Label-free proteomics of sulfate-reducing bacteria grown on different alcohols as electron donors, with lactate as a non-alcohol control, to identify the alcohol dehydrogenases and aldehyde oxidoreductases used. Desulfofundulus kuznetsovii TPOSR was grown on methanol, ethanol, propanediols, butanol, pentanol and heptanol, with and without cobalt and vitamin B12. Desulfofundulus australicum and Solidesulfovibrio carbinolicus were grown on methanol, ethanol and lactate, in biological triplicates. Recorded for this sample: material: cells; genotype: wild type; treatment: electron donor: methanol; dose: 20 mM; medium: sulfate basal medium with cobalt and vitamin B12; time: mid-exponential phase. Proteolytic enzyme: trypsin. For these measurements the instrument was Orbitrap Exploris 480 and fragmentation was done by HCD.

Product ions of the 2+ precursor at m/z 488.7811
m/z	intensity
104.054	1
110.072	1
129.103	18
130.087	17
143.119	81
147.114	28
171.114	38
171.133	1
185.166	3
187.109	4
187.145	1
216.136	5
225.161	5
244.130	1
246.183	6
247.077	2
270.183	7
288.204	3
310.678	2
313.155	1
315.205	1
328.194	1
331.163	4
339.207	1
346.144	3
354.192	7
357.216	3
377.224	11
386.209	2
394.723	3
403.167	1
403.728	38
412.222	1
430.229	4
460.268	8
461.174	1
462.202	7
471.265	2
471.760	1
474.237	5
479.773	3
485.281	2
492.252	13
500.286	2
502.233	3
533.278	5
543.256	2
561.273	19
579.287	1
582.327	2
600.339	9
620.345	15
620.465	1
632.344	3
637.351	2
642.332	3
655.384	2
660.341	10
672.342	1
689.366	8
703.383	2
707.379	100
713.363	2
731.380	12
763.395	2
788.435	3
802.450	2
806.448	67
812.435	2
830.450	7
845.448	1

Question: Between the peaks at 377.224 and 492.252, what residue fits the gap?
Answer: The two peaks differ by 115.028; this matches aspartate (D), residue mass 115.027.

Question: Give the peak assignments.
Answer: 104.054 [M immonium]; 129.103 [y1-H2O]; 130.087 [y1-NH3]; 143.119 [a2]; 147.114 [y1]; 171.114 [b2]; 187.109 [internal-VS]; 216.136 [internal-SK]; 244.130 [internal-KD]; 246.183 [y2]; 247.077 [internal-DM]; 270.183 [b3]; 310.678 [y5++]; 313.155 [internal-SKD-H2O]; 315.205 [internal-VSK]; 331.163 [internal-SKD]; 339.207 [b4-H2O]; 346.144 [internal-DMV]; 354.192 [y6++]; 357.216 [b4]; 377.224 [y3]; 394.723 [y7-H2O++]; 403.728 [y7++]; 430.229 [internal-VSKD]; 460.268 [y8++]; 462.202 [internal-SKDM]; 474.237 [y4-H2O]; 479.773 [p-H2O++]; 492.252 [y4]; 582.327 [b6-H2O]; 600.339 [b6]; 620.345 [y5]; 689.366 [y6-H2O]; 703.383 [a7]; 707.379 [y6]; 713.363 [b7-H2O]; 731.380 [b7]; 788.435 [y7-H2O]; 802.450 [a8]; 806.448 [y7]; 812.435 [b8-H2O]; 830.450 [b8]

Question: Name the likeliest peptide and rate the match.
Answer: GLVSKDMVK, probability 99%

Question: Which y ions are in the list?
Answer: y1, y2, y3, y4, y5, y6, y7 and y8.

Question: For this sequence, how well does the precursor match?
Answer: With a calculated m/z of 488.7784, the error comes to +5.5 ppm.

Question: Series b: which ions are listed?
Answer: b2, b3, b4, b6, b7 and b8.